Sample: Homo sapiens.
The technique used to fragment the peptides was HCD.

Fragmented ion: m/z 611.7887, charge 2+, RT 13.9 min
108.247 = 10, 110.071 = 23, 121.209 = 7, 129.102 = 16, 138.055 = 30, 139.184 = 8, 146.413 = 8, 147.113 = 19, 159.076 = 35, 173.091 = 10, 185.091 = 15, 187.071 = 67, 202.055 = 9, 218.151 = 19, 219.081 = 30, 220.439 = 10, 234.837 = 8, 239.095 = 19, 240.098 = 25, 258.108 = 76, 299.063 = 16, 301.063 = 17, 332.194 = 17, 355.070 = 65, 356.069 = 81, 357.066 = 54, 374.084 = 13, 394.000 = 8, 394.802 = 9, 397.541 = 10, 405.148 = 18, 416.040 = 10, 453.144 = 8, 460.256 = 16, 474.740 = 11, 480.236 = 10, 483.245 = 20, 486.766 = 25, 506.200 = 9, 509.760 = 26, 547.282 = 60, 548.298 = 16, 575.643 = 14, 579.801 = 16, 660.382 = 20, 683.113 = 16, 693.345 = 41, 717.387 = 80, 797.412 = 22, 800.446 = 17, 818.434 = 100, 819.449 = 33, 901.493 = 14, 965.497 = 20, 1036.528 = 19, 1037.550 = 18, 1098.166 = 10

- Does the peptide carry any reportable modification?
  Yes, the peptide is modified: oxidation on M4.

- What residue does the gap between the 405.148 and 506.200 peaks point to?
  Taking the difference yields 101.052, in agreement with threonine (T), residue mass 101.048.

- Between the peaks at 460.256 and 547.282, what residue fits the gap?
  The separation is 87.026, consistent with serine (S) at residue mass 87.032.

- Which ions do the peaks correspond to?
  147.113  y1 +K
218.151  y2 +A
332.194  y3 +N
460.256  y4 +Q
547.282  y5 +S
717.387  y7 +GI
818.434  y8 +T
483.245  y9++ +M[Oxidation]
1036.528  y10 +A
187.071  b2 +GE
258.108  b3 +A
405.148  b4 +M[Oxidation]
506.200  b5 +T
129.102  y1-H2O
509.760  y10-H2O++
240.098  b3-H2O
159.076  a2
219.081  int(AM[Oxidation])

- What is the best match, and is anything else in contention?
  GEAM[Oxidation]TGISQNAK
How sure: 99%
Other possibilities: nothing close